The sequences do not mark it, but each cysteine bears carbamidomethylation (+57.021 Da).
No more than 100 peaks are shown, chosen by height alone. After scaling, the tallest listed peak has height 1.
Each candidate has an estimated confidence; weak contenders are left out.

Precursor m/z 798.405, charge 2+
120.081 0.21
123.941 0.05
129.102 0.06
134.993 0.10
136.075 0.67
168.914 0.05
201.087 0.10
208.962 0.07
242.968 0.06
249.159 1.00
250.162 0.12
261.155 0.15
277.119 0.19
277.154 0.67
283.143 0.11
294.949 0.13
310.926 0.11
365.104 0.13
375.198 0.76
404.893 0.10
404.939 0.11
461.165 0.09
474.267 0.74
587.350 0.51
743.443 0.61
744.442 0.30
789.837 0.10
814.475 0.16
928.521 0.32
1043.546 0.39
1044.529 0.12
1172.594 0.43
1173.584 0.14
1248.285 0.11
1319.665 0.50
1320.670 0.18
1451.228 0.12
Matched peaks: 120.081 -> immonium F, 129.102 -> y1-H2O, 136.075 -> immonium Y, 249.159 -> a2, 250.162 -> a2 isotope, 261.155 -> y2, 277.119 -> FE internal, 277.154 -> b2, 375.198 -> y3, 474.267 -> y4, 587.350 -> y5, 743.443 -> y7, 744.442 -> y7 isotope, 814.475 -> y8, 928.521 -> y9, 1043.546 -> y10, 1172.594 -> y11, 1319.665 -> y12, 1320.670 -> y12 isotope
Proposed sequence: LYFEDNAGVIVNNK
Confidence: 0.99
Calculated mass: 1594.7991 Da
Intensity explained: 81%
Bonds covered: 10 of 13
Precursor neutral mass: 1594.795 Da
Order not fixed by the main ion series: L1-Y2, G8-V9, N13-K14

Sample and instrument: The material is from Homo sapiens. Ions fragmented via HCD.